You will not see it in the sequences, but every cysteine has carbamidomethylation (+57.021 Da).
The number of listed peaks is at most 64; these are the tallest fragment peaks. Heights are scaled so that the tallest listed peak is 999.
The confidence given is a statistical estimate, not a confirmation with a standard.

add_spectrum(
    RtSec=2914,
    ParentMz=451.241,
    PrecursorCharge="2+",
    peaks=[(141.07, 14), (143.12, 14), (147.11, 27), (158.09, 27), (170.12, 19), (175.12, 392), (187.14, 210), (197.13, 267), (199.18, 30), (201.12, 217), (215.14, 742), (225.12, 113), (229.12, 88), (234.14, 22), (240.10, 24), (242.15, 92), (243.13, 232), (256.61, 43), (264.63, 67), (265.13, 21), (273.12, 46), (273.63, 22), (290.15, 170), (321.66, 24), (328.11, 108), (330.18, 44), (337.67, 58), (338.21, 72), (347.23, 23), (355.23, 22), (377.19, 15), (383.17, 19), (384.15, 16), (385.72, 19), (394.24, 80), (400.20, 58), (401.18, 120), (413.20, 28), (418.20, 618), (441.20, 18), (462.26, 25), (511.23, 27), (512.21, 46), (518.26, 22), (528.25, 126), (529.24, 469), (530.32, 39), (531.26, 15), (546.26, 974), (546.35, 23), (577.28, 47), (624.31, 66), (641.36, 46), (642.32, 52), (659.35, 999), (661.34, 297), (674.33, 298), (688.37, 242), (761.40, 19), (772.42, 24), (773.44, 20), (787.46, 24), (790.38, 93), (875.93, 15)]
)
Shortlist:
* ELLQQDR - 0.99
Calculated monoisotopic mass: 900.4665 Da
Matched intensity: 66%
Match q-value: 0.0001
Protein: Chaperone protein HtpG (htpG, P61184)
Protein positions: 331-337
Organism: Bdellovibrio bacteriovorus
Residues whose order the peaks leave open: E1-L2
Explained peaks: 659.35 (y5), 546.26 (y4), 215.14 (a2), 418.20 (y3), 529.24 (y4-NH3), 175.12 (y1), 243.13 (b2), 290.15 (y2), 528.25 (y4-H2O), 401.18 (y3-NH3), 225.12 (b2-H2O), 242.15 (internal LQ), 338.21 (b3-H2O), 264.63 (y4-H2O++), 400.20 (y3-H2O), 642.32 (y5-NH3), 273.12 (y2-NH3), 330.18 (y5++), 158.09 (y1-NH3), 321.66 (y5-NH3++), 355.23 (internal LLQ), 273.63 (y4++)
Another precursor seems to contribute: VEPDDLSK, charge 2, m/z 451.73; its peaks: 147.11 (y1), 229.12 (b2), 234.14 (y2), 347.23 (y3), 441.20 (b4), 462.26 (y4), 577.28 (y5), 674.33 (y6)

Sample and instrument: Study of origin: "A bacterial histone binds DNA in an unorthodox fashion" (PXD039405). Sample conditions: organism: Bdellovibrio bacteriovorus; material: cells; extract: whole cell extract; method: Q Exactive, HCD, 120 min gradient. The protein sample was treated with trypsin for digestion. The peptide ions were fragmented by HCD.